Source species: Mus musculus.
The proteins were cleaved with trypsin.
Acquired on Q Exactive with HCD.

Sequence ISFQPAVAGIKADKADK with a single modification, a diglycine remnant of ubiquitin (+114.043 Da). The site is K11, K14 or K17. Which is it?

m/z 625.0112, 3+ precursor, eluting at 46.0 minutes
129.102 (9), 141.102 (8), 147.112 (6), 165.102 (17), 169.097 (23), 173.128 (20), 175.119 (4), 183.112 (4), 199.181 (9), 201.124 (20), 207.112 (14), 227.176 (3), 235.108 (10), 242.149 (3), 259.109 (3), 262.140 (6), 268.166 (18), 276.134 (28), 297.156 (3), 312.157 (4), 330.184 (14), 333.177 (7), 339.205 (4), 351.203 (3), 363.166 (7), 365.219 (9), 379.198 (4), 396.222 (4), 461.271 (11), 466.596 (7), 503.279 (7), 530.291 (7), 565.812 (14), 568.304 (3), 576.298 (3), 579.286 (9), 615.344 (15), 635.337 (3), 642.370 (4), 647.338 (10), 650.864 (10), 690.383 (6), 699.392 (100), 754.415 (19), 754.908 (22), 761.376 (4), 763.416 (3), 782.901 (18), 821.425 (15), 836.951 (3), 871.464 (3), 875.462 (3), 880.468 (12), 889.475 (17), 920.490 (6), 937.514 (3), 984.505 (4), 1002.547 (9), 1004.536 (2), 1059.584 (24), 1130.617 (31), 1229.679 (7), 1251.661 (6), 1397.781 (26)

The modified site is K11, giving ISFQPAVAGIK[GG]ADKADK. The modification must be on K11, not on K14, to fit y4 at 461.271, y5 at 576.298 and y6 at 647.338. The fragment evidence, y3 at 333.177, y4 at 461.271 and y6 at 647.338, agrees with K11 but not with K17.

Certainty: 99%
Peak assignments: 129.10 [y1-H2O] | 141.10 [internal PA-CO] | 147.11 [y1] | 169.10 [internal PA] | 173.13 [a2] | 183.11 [b2-H2O] | 201.12 [b2] | 207.11 [internal SF-CO] | 235.11 [internal SF] | 242.15 [internal AVA] | 262.14 [y2] | 268.17 [internal PAV] | 276.13 [internal FQ] | 297.16 [internal QPA] | 330.18 [b3-H2O] | 333.18 [y3] | 339.21 [internal PAVA] | 363.17 [internal SFQ] | 396.22 [internal QPAV] | 461.27 [y4] | 530.29 [y9^2+] | 565.81 [y10^2+] | 576.30 [y5] | 615.34 [y11^2+] | 647.34 [y6] | 650.86 [y12^2+] | 690.38 [y13-H2O^2+] | 699.39 [y13^2+] | 754.42 [y14-H2O^2+] | 754.91 [y14-NH3^2+] | 763.42 [y14^2+] | 836.95 [y15^2+] | 871.46 [b9] | 880.47 [y16^2+] | 889.48 [y7] | 1002.55 [y8] | 1059.58 [y9] | 1130.62 [y10] | 1229.68 [y11] | 1397.78 [y13]